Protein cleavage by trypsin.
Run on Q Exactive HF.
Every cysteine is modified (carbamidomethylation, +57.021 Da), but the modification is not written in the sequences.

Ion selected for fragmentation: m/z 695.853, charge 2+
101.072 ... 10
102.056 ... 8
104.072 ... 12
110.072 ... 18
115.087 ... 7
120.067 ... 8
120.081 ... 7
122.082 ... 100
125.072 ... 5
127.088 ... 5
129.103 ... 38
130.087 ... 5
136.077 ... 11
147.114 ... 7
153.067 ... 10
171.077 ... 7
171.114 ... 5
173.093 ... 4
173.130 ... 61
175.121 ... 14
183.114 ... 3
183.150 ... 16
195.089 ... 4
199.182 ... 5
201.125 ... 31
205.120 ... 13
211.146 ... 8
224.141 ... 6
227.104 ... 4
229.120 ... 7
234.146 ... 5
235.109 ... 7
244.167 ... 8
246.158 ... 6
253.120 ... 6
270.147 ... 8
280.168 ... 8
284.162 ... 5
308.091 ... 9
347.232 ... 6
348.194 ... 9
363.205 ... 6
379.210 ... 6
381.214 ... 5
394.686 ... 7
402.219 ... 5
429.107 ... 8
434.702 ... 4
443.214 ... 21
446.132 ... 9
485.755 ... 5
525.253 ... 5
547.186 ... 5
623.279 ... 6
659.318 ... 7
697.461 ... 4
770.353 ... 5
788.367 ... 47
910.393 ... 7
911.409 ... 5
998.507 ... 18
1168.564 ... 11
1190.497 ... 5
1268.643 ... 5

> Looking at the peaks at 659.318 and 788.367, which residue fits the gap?
For a gap of 129.049, the match is glutamate (E), with residue mass 129.043.

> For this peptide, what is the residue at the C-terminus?
S, serine.

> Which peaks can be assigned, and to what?
y2 +VS: 205.120
b3 +KLC: 402.219
b5 +EQ: 659.318
b6 +E: 788.367
b6²⁺: 394.686
b7²⁺ +P: 443.214
b8 +L: 998.507
b6-H2O: 770.353
b7-NH3²⁺: 434.702
b10-H2O: 1168.564
imm. Q: 101.072
imm. E: 102.056

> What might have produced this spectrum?
KLCEQEPLSTVS (confident, 99%)

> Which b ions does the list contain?
b3, b5, b6, b7 and b8.